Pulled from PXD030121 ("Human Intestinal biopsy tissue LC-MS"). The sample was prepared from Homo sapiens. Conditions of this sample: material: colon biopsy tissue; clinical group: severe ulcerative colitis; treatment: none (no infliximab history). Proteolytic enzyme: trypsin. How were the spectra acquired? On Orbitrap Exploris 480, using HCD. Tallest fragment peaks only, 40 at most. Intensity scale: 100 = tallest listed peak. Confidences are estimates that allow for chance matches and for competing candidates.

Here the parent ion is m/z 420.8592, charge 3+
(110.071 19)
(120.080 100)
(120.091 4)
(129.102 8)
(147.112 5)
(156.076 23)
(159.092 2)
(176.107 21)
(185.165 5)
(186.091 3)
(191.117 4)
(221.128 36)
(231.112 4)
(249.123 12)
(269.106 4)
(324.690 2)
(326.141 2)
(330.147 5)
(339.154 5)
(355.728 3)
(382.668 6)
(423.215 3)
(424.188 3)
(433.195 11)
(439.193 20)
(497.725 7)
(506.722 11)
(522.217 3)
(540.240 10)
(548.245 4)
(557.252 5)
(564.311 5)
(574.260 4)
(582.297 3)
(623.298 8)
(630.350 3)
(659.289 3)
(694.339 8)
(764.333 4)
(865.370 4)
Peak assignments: {"immonium F": 120.080, "a2": 221.128, "y1": 156.076, "y4": 439.193, "immonium H": 110.071, "b2": 249.123, "y8²⁺": 433.195, "y9²⁺": 506.722, "y5": 540.240, "y9-H2O²⁺": 497.725, "y7²⁺": 382.668, "y10²⁺": 557.252, "y6²⁺": 339.154, "y6-H2O²⁺": 330.147, "y10-H2O²⁺": 548.245, "b2-H2O": 231.112, "y8": 865.370, "y7": 764.333, "y8-H2O²⁺": 424.188, "y6-H2O": 659.289}
What it could be:
1. FTFTSHTPGEH	very high, 99%
PTMs: none
Calculated mass: 1259.5571 Da
Backbone bonds with an ion: 8 of 10
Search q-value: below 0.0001
Source protein: Transmembrane emp24 domain-containing protein 9 (TMED9, Q9BVK6)
Order taken from the database: P8-E10